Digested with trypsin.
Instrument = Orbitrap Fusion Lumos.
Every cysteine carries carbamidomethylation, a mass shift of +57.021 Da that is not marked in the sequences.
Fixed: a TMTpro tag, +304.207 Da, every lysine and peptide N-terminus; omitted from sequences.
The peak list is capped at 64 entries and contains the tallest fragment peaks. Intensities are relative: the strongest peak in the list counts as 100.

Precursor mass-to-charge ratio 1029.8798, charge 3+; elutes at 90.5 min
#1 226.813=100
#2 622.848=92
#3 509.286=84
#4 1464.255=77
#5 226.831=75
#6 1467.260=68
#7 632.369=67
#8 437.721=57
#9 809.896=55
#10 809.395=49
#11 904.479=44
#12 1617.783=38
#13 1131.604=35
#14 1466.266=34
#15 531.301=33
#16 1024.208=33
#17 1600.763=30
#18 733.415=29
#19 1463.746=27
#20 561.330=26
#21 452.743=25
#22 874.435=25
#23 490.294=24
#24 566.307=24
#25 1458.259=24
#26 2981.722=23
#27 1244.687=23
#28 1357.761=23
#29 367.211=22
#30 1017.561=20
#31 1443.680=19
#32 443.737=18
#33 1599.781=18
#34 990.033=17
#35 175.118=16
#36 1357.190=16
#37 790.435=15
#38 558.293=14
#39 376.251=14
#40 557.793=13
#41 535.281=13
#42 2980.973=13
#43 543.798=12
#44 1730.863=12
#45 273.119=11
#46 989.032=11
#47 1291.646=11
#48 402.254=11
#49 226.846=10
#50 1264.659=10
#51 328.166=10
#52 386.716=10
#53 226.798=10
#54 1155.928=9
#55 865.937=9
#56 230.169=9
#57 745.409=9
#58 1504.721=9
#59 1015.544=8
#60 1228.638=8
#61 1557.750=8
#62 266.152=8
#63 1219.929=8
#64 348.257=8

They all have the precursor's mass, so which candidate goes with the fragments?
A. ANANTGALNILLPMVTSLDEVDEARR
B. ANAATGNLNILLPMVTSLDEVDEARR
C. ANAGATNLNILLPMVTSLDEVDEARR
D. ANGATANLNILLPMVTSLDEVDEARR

Option: B; peptide: ANAATGNLNILLPMVTSLDEVDEARR.

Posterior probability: 90%
What each peak is: y1+ = 175.118, y4++ = 266.152, internal TGN = 273.119, internal PMV = 328.166, a1+ = 348.257, b1+ = 376.251, y3+ = 402.254, y7++ = 437.721, b2+ = 490.294, y4+ = 531.301, b3+ = 561.330, b4+ = 632.369, b5+ = 733.415, b6+ = 790.435, y14++ = 809.395, y14++ 13C = 809.896, y15++ = 865.937, y7+ = 874.435, b7+ = 904.479, b8+ = 1017.561, prec-NH3+++ = 1024.208, b9+ = 1131.604, y22++ = 1228.638, b10+ = 1244.687, b11+ = 1357.761, y14-H2O+ = 1599.781, y14-NH3+ = 1600.763, y14+ = 1617.783, y15+ = 1730.863